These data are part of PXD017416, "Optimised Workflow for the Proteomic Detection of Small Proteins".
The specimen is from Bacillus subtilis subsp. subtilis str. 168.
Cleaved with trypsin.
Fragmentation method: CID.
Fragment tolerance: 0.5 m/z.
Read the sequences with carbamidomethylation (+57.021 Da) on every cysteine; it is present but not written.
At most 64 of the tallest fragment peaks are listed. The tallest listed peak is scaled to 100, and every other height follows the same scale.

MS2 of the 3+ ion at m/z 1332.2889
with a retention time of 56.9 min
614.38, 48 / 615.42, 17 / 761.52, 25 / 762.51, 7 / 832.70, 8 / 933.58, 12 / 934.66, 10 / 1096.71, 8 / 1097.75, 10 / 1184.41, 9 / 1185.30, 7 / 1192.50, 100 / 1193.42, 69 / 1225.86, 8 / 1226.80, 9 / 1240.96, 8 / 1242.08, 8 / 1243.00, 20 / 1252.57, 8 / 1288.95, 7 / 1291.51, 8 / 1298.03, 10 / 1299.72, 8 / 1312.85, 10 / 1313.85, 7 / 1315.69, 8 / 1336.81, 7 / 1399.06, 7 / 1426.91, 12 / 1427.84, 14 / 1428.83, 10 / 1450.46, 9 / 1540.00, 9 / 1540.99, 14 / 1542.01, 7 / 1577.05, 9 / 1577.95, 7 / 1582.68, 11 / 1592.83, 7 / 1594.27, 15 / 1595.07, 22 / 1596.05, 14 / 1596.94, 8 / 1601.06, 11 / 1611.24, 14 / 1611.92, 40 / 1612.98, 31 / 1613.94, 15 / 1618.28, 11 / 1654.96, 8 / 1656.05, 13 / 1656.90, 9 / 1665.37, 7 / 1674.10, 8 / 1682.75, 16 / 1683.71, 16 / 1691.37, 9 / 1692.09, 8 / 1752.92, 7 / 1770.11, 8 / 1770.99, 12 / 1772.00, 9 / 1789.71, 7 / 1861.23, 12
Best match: QFPEEYTKNLFN[Deamidated]VPETSSNLDIN[Deamidated]SEYTAFPVENR - less likely, 20%; QFPEEYTKN[Deamidated]LFNVPETSSNLDIN[Deamidated]SEYTAFPVENR - less likely, 20%; Q[Deamidated]FPEEYTKNLFNVPETSSNLDIN[Deamidated]SEYTAFPVENR - less likely, 10%; QFPEEYTKNLFN[Deamidated]VPETSSN[Deamidated]LDINSEYTAFPVENR - less likely, 10%
Observed mass: 3993.845 Da
Explained peaks, taking the likeliest candidate:
614.38, 48 y5 / 615.42, 17 y5 M+1 / 761.52, 25 y6 / 762.51, 7 y6 M+1 / 832.70, 8 y7 / 933.58, 12 y8 / 934.66, 10 none / 1096.71, 8 y9 / 1097.75, 10 none / 1184.41, 9 none / 1185.30, 7 none / 1192.50, 100 y21^2 / 1193.42, 69 none / 1225.86, 8 y10 / 1226.80, 9 none / 1240.96, 8 y32^3 / 1242.08, 8 y22^2 / 1243.00, 20 none / 1252.57, 8 none / 1288.95, 7 none / 1291.51, 8 none / 1298.03, 10 none / 1299.72, 8 y23^2 / 1312.85, 10 y11 / 1313.85, 7 y11 M+1 / 1315.69, 8 none / 1336.81, 7 none / 1399.06, 7 none / 1426.91, 12 none / 1427.84, 14 y12 / 1428.83, 10 y12 M+1 / 1450.46, 9 b25^2 / 1540.00, 9 none / 1540.99, 14 y13 / 1542.01, 7 y13 M+1 / 1577.05, 9 none / 1577.95, 7 none / 1582.68, 11 b27^2 / 1592.83, 7 none / 1594.27, 15 none / 1595.07, 22 none / 1596.05, 14 none / 1596.94, 8 none / 1601.06, 11 none / 1611.24, 14 none / 1611.92, 40 b13 / 1612.98, 31 b13 M+1 / 1613.94, 15 none / 1618.28, 11 none / 1654.96, 8 none / 1656.05, 13 y14 / 1656.90, 9 y14 M+1 / 1665.37, 7 none / 1674.10, 8 y29-18^2 / 1682.75, 16 none / 1683.71, 16 none / 1691.37, 9 b29^2 / 1692.09, 8 none / 1752.92, 7 none / 1770.11, 8 none / 1770.99, 12 none / 1772.00, 9 none / 1789.71, 7 b31^2 / 1861.23, 12 none